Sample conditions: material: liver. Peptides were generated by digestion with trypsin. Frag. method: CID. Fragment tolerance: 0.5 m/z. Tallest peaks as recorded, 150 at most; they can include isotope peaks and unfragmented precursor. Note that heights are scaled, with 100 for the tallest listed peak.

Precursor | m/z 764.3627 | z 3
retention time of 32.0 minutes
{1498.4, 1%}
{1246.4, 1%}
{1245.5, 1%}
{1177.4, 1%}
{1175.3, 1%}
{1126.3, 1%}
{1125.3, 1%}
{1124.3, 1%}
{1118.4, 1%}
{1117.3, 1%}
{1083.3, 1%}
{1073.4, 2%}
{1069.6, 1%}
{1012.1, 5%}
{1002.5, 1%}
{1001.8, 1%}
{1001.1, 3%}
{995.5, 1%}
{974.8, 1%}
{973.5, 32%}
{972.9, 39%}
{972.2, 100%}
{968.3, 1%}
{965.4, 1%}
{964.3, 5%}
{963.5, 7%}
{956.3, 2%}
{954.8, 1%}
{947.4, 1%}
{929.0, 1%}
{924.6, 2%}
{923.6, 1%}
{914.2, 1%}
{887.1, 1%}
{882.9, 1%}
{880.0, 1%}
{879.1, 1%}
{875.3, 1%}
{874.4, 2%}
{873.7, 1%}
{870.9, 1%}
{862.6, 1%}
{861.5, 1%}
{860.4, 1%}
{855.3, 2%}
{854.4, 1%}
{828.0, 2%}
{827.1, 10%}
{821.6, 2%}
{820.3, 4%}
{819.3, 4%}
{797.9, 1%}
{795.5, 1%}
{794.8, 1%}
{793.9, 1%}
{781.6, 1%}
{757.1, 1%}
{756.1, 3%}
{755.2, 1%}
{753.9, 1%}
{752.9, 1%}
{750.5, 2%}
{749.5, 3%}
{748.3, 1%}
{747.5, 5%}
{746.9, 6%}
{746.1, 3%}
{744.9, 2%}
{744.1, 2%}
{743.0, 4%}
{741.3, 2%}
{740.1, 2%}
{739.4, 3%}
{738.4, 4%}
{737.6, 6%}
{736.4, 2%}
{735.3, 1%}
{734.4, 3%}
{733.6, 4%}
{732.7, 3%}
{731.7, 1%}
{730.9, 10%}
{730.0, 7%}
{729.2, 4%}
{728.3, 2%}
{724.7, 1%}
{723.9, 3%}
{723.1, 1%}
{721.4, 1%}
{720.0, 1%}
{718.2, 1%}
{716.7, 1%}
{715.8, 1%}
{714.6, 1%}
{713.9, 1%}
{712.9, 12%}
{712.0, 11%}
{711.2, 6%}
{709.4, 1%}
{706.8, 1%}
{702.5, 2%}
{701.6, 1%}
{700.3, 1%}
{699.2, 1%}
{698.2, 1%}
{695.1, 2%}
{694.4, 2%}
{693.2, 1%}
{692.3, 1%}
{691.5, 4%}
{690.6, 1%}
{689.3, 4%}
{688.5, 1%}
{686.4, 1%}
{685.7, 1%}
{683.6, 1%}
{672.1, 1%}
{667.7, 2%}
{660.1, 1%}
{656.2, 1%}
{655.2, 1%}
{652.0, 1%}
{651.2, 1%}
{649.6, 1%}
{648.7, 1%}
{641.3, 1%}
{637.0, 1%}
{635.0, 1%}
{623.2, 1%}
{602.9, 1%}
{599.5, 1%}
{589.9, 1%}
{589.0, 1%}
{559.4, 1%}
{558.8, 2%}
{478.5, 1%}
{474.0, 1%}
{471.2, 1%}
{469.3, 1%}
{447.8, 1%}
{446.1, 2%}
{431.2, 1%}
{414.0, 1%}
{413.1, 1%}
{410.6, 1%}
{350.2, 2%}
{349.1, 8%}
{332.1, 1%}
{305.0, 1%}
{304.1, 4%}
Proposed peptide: (cam)-YKPVC(cam)NQVEC(cam)HPYLNQGK
Posterior probability: 55%
Observed mass: 2290.066 Da
Ions assigned: 349.1 b2, 350.2 b2 isotope, 558.8 y9++, 972.2 y16++